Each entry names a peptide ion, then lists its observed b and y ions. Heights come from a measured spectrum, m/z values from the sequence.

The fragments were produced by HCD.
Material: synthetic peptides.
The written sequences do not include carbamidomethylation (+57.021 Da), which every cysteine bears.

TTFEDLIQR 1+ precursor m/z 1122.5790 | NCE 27
175.119(251) y1
303.178(43) y2
416.262(57) y3
479.214(27) b4
529.346(999) y4
594.241(100) b5
644.373(260) y5
707.325(177) b6
773.415(30) y6
820.409(112) b7
920.484(44) y7

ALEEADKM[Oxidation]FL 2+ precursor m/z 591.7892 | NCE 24
132.102(243) y1
185.128(919) b2
279.170(638) y2
314.171(327) b3
370.686(48) y6^2+
379.190(15) b7^2+
426.206(90) y3
443.214(238) b4
452.708(248) b8^2+
499.729(375) y8^2+
514.251(121) b5
526.242(185) b9^2+
554.301(201) y4
556.271(173) y9^2+
629.278(90) b6
669.328(478) y5
740.365(739) y6
757.373(292) b7
869.407(768) y7
904.408(827) b8
998.450(999) y8
1051.476(421) b9

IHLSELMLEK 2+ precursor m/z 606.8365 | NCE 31
147.113(180) y1
251.150(999) b2
276.155(86) y2
364.234(245) b3
389.239(117) y3
451.266(15) b4
520.280(79) y4
550.294(982) y9^2+
580.309(62) b5
633.364(70) y5
693.393(92) b6
762.407(49) y6
824.433(142) b7
849.439(515) y7
937.518(68) b8
962.523(956) y8
1066.560(26) b9
1099.582(33) y9

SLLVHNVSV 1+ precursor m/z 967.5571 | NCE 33
201.123(510) b2
314.207(745) b3
413.276(173) b4
550.335(597) b5
555.289(657) y5
654.357(101) y6
664.378(999) b6
763.446(364) b7

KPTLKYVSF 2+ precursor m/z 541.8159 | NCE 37
166.086(922) y1
226.155(353) b2
253.118(999) y2
284.694(2) b5^2+
322.176(6) y5^2+
327.203(44) b3
352.187(15) y3
366.226(51) b6^2+
378.718(8) y6^2+
415.760(42) b7^2+
440.287(427) b4
459.276(31) b8^2+
477.768(83) y8^2+
515.250(11) y4
568.382(100) b5
643.345(107) y5
731.445(81) b6
756.429(47) y6
830.513(79) b7
857.477(53) y7
917.545(22) b8
954.529(95) y8

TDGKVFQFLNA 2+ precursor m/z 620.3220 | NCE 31
204.098(879) y2
217.082(300) b2
274.103(25) b3
317.182(123) y3
388.701(218) b7^2+
402.198(141) b4
462.235(130) b8^2+
464.250(53) y4
501.267(292) b5
518.777(25) b9^2+
592.309(25) y5
648.335(302) b6
739.377(19) y6
776.394(720) b7
923.462(999) b8
1023.562(83) y9
1036.546(270) b9

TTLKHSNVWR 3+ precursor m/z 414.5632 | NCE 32
175.119(247) y1
203.103(173) b2
230.637(18) y3^2+
287.658(5) y4^2+
291.174(8) b5^2+
316.187(5) b3
334.690(7) b6^2+
361.198(475) y2
399.704(999) y6^2+
441.246(10) b8^2+
460.267(308) y3
463.751(324) y7^2+
520.293(208) y8^2+
570.817(160) y9^2+
574.310(315) y4
581.341(14) b5
661.342(867) y5
668.373(7) b6
798.401(799) y6
926.495(99) y7

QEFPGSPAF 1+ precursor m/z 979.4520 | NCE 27
258.108(63) b2
334.176(327) y3
405.177(162) b3
421.208(67) y4
575.282(999) y6
646.283(179) b6
722.351(264) y7

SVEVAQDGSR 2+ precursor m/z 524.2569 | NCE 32
175.119(175) y1
187.108(780) b2
316.150(486) b3
319.172(312) y3
415.219(97) b4
434.199(253) y4
562.258(186) y5
633.295(999) y6
732.363(639) y7
861.406(885) y8

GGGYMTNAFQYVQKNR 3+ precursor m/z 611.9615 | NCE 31
115.050(103) b2
172.072(141) b3
175.119(111) y1
289.162(124) y2
322.696(21) y5^2+
335.135(158) b4
417.257(130) y3
466.175(29) b5
468.257(64) y7^2+
541.791(212) y8^2+
545.315(276) y4
577.309(238) y9^2+
634.331(390) y10^2+
644.384(223) y5
684.855(999) y11^2+
750.375(867) y12^2+
807.447(335) y6
831.906(52) y13^2+
860.417(62) y14^2+
935.506(273) y7
1082.574(193) y8
1153.611(73) y9
1267.654(45) y10
1368.702(10) y11

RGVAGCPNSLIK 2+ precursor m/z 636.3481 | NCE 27
147.113(679) y1
260.197(643) y2
313.198(28) b3
349.674(13) b7^2+
373.281(82) y3
384.235(52) b4
406.695(154) b8^2+
450.211(852) b9^2+
460.313(91) y4
506.753(180) b10^2+
563.295(75) b11^2+
574.356(8) y5
601.287(417) b6
671.409(126) y6
698.340(15) b7
812.383(131) b8
831.439(14) y7
888.461(31) y8
899.415(430) b9
959.498(10) y9
1012.499(999) b10
1115.588(57) y11
1125.583(676) b11

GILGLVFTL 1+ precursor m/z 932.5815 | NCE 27
171.113(77) b2
233.150(217) y2
284.197(407) b3
341.218(922) b4
380.218(166) y3
454.302(999) b5
479.286(71) y4
553.371(633) b6
700.439(190) b7
762.476(119) y7
801.487(355) b8

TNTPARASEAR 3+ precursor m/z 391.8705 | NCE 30
175.119(324) y1
216.098(285) b2
246.156(487) y2
380.707(173) y7^2+
429.233(999) y8^2+
479.757(597) y9^2+
533.268(73) y5
536.778(312) y10^2+

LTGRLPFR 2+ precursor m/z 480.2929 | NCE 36
175.119(999) y1
215.139(192) b2
271.176(20) b5^2+
322.187(48) y2
344.716(51) y5^2+
373.227(106) y6^2+
419.240(604) y3
423.751(169) y7^2+
428.262(364) b4
532.324(499) y4
541.346(157) b5
638.398(20) b6
745.447(51) y6
785.467(330) b7
846.494(23) y7